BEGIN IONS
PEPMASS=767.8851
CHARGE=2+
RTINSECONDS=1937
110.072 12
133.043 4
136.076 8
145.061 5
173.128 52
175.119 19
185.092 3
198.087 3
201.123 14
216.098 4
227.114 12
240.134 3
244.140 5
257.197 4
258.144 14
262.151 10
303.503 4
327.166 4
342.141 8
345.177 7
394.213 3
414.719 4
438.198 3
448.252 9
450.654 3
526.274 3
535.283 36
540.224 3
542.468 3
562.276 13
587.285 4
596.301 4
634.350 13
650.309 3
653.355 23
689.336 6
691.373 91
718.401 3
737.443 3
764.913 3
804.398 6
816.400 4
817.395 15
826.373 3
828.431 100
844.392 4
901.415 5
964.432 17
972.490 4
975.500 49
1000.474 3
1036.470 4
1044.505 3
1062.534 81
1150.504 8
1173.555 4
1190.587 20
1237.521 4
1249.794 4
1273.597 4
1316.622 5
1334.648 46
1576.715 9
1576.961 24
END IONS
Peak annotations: y1 (175.119), y2 (262.151), y4 (448.252), y5 (535.283), y6 (634.350), y7 (691.373), y8 (828.431), y8^2 (414.719), y9 (975.500), y10 (1062.534), y11 (1190.587), y13 (1334.648), b2 (201.123), b3 (258.144), b4 (345.177), b8 (844.392), b9 (901.415), b10 (1000.474), y2-H2O (244.140), y11-NH3 (1173.555), y11-NH3^2 (587.285), y13-H2O (1316.622), b3-H2O (240.134), b4-H2O (327.166), a2 (173.128), a8 (816.400), a10 (972.490), int GS (145.061), int SQ-H2O (198.087), int SQ (216.098), immonium H (110.072)
Call: SIGSQSFHGVSSVSR [99%]
Molecular formula: C64H103N21O23 | Calculated mass: 1533.7536 Da | Cleavages seen: 12 of 14 | From protein: Pyruvate kinase (A0A3Q0KH21) | Stretches of unproven order: S1-I2, S12-V13

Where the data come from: The specimen is from Schistosoma mansoni. Digest: trypsin.